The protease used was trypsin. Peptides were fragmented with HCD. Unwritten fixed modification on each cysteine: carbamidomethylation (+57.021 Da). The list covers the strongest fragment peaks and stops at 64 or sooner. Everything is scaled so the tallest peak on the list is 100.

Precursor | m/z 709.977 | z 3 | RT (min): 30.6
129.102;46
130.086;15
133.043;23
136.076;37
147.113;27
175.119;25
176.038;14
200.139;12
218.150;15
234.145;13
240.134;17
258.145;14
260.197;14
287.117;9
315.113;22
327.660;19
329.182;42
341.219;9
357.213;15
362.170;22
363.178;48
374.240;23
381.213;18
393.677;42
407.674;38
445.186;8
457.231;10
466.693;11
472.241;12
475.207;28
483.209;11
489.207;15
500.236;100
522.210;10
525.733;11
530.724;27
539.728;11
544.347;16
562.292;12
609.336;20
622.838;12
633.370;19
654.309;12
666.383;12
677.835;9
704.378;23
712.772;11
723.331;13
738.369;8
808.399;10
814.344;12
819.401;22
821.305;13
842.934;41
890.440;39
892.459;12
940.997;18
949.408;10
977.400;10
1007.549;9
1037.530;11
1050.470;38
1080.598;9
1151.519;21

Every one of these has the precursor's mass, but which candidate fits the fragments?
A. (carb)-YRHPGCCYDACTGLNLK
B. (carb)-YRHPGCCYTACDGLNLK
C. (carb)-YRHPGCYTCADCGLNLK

C, sequence (carb)-YRHPGCYTCADCGLNLK. The counts of b and y ions that match are 11 for A, 13 for B and 21 for C.

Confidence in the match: 99%
Explained peaks: {"147.113": "y1", "260.197": "y2", "374.240": "y3", "544.347": "y5", "704.378": "y6", "819.401": "y7", "890.440": "y8", "1050.470": "y9", "525.733": "y9(2+)", "1151.519": "y10", "363.178": "b2", "500.236": "b3", "654.309": "b5", "327.660": "b5(2+)", "814.344": "b6", "407.674": "b6(2+)", "977.400": "b7", "489.207": "b7(2+)", "539.728": "b8(2+)", "712.772": "b11(2+)", "821.305": "b13(2+)", "129.102": "y1-H2O", "130.086": "y1-NH3", "357.213": "y3-NH3", "483.209": "b3-NH3", "530.724": "b8-H2O(2+)", "472.241": "a3", "949.408": "a7", "315.113": "PGC internal", "341.219": "LNL internal", "445.186": "CGLN internal", "133.043": "immonium C(cam)", "136.076": "immonium Y"}